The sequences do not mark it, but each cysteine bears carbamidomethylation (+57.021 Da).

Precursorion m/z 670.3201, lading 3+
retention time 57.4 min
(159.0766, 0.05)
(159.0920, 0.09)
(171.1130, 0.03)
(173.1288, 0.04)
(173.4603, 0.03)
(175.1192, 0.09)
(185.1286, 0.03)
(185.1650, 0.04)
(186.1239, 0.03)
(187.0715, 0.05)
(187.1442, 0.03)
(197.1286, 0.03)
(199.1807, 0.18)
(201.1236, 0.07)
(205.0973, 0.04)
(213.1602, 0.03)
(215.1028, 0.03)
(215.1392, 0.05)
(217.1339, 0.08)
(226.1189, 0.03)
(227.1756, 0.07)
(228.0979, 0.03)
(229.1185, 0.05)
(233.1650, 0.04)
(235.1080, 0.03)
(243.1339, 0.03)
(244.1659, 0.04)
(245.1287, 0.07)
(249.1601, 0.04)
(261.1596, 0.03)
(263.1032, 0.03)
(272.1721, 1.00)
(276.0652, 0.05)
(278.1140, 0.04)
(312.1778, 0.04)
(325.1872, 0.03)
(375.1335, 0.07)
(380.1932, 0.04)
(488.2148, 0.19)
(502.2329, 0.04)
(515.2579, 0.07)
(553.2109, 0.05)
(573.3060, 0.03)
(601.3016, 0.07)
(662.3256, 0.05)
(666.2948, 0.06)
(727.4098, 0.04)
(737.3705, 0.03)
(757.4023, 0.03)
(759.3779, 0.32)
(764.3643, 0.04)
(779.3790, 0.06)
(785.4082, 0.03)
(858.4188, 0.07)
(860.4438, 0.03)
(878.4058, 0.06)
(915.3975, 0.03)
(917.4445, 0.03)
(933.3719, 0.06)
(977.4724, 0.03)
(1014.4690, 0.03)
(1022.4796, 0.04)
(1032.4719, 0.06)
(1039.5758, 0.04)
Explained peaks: 175.1192 = y1+ +R; 272.1721 = y2+ +P; 515.2579 = y5+ +AGD; 662.3256 = y6+ +F; 759.3779 = y7+ +P; 380.1932 = y7++; 917.4445 = y9+ +GT; 1032.4719 = y10+ +D; 227.1756 = b2+ +LI; 502.2329 = b4+ +CD; 601.3016 = b5+ +V; 764.3643 = b6+ +Y; 878.4058 = b7+ +N; 977.4724 = b8+ +V; 1014.4690 = y10-H2O+; 199.1807 = a2+; 573.3060 = a5+; 159.0766 = int(GT); 215.1028 = int(DV); 217.1339 = int(PF-CO); 245.1287 = int(PF); 276.0652 = int(CD); 278.1140 = int(YN); 375.1335 = int(CDV); 488.2148 = int(ICDV)
Hits:
1. LICDVYNVDGTPFAGDPR (prob. 99%)
Precursor error: +1.2 ppm; Explained intensity: 64%; Bond coverage: 12 of 17; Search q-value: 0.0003; Residues whose order the peaks leave open: C3-D4, G10-T11, A14-D16
Probable second peptide in the scan: GEEGWLLDMCK/2 at m/z 669.30, with 187.0715 = b2+; 553.2109 = y4+; 666.2948 = y5+; 779.3790 = y6+; 1022.4796 = y8+

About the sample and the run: Sample conditions: organism: mouse gut microbiome with Escherichia coli spike-in; material: feces peptides spiked with E. coli peptides; treatment: 13C-labeled E. coli peptide spike-in; dose: 2 atom% 13C. Digestion: trypsin. Instrument: Orbitrap Fusion (fragmentation by HCD).